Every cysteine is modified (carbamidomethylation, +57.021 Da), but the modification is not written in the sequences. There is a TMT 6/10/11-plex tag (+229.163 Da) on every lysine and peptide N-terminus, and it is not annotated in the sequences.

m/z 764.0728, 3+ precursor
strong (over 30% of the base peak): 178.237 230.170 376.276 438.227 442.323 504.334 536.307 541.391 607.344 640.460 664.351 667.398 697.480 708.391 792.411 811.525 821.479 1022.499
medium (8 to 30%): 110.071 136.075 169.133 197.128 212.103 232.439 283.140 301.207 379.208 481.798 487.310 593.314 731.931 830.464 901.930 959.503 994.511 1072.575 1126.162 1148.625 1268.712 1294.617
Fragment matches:
376.28  y1 +K
504.33  y2 +Q
667.40  y3 +Y
830.46  y4 +Y
959.50  y5 +E
1268.71  y8 +PVL
301.21  b1 +A
593.31  b3 +YE
664.35  b4 +A
792.41  b5 +Q
1022.50  b7 +TE
487.31  y2-NH3
994.51  a7
136.08  Y immonium
230.17  tag ion
Potential peptides: {"AYEAQTEPVLEYYQK": 0.99}
Modifications: only the fixed ones | Precursor error: +1.4 ppm | Share of listed intensity explained: 43% | Bond coverage: 10 of 14 | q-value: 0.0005 | Residues whose order the peaks leave open: Y2-E3, T6-E7, P8-L10

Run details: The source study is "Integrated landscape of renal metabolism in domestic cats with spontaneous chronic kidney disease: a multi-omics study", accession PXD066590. The sample under study is from Felis catus. Experimental condition: material: kidney medulla. The digest was prepared with trypsin. Recorded on Orbitrap Fusion Lumos.